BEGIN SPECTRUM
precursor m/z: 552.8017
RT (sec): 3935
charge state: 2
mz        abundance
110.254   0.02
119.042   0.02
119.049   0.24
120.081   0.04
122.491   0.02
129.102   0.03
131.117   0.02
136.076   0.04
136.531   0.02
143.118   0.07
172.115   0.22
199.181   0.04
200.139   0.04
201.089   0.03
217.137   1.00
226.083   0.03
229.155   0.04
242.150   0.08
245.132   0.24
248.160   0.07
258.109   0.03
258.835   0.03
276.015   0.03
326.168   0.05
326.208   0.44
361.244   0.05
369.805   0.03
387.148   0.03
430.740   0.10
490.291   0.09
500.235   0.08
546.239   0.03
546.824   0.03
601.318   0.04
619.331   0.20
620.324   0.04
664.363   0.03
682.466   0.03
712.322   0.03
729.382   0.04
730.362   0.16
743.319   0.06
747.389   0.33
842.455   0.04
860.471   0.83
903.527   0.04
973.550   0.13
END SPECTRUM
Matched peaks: [(129.102, "y1-H2O"), (217.137, "a2"), (242.150, "int IQ"), (245.132, "b2"), (248.160, "y2"), (258.109, "int QE"), (361.244, "y3"), (387.148, "int QEE"), (430.740, "y7++"), (490.291, "y4"), (500.235, "int IQEE"), (601.318, "y5-H2O"), (619.331, "y5"), (729.382, "y6-H2O"), (730.362, "y6-NH3"), (747.389, "y6"), (842.455, "y7-H2O"), (860.471, "y7"), (973.550, "y8")]
Putative peptide: MIIQEELTK [99%]
Explained intensity: 67% | Cleavages seen: 7 of 8 | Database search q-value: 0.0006 | Neutral mass: 1103.589 Da

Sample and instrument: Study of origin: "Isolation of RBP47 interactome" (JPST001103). Sample organism: Arabidopsis thaliana. Experimental condition: material: leaf; extract: anti-GFP immunoprecipitate, on-bead tryptic digest. Proteolysis: trypsin. These spectra were measured on LTQ Orbitrap.